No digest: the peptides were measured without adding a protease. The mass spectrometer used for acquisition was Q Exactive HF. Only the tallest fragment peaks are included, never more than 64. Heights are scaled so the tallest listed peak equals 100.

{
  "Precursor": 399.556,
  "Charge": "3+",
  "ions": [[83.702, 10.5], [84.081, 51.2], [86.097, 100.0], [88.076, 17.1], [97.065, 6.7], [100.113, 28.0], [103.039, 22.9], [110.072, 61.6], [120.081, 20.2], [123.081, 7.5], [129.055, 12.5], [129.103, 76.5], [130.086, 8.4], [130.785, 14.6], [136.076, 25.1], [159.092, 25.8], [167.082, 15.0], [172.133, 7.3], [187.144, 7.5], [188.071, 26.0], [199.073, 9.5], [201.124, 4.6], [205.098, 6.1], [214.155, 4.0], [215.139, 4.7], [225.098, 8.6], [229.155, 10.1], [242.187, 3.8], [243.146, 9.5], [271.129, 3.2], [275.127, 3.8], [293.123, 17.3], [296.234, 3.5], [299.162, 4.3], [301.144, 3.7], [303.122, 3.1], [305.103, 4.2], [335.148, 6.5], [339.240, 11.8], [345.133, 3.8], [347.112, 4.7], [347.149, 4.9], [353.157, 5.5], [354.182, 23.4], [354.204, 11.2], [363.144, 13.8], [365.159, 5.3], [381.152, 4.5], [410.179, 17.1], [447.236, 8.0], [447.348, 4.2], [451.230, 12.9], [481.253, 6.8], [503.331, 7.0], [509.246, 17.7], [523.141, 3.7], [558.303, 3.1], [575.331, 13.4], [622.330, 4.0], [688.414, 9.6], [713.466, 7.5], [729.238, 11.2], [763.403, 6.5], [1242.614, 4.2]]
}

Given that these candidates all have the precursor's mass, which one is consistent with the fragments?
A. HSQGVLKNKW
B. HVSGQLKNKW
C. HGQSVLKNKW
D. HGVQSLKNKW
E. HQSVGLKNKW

Candidate A.

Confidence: 99%
Fragment matches: 84.081 is imm K-NH3, 86.097 is imm L/I, 110.072 is imm H, 159.092 is imm W, 205.098 is y(1), 225.098 is b(2), 335.148 is b(3)-H2O, 353.157 is b(3), 410.179 is b(4), 447.236 is y(3), 481.253 is a(5), 509.246 is b(5), 558.303 is y(4)-NH3, 575.331 is y(4), 622.330 is b(6), 688.414 is y(5)